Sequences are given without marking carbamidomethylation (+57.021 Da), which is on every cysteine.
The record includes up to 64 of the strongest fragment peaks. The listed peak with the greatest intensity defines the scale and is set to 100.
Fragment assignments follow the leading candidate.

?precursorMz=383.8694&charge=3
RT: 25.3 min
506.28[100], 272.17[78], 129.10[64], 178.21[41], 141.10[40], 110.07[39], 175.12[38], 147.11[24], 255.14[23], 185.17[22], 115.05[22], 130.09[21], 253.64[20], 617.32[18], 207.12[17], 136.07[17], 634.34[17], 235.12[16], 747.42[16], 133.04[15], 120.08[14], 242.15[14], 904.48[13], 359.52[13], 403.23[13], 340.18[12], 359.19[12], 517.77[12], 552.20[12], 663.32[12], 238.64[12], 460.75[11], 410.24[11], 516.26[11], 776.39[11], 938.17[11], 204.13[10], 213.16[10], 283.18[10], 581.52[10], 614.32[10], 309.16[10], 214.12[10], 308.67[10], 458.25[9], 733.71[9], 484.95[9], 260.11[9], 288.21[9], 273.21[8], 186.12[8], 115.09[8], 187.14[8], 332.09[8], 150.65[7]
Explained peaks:
175.12,y1 +R
272.17,y2 +P
506.28,y4 +PH
253.64,y4(2+)
634.34,y5 +Q
747.42,y6 +I
516.26,b3 +CK[GG]I
255.14,y2-17
617.32,y5-17
309.16,y5-17(2+)
133.04,a1
110.07,Imm-H
Rank 1: CK[GG]IQPHPR [0.98]
PTMs: a diglycine remnant of ubiquitin on K2; Calculated monoisotopic mass: 1148.5873 Da; Error: -0.8 ppm; Share of listed intensity explained: 38%; Backbone bonds with an ion: 5 of 7; Protein: Bifunctional glutamate/proline--tRNA ligase (EPRS1, P07814); Taxon: Homo sapiens; Observed mass: 1148.586 Da

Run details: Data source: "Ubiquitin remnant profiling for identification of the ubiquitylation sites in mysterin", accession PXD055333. Sample species: Homo sapiens. Conditions of this sample: strain: HEK293T; material: cells; genotype: mysterin RZ finger mutant (H4509A) overexpression; extract: K-ε-GG ubiquitin remnant peptide enrichment. The digestion used trypsin. Fragmentation: HCD; instrument: Orbitrap Fusion Lumos.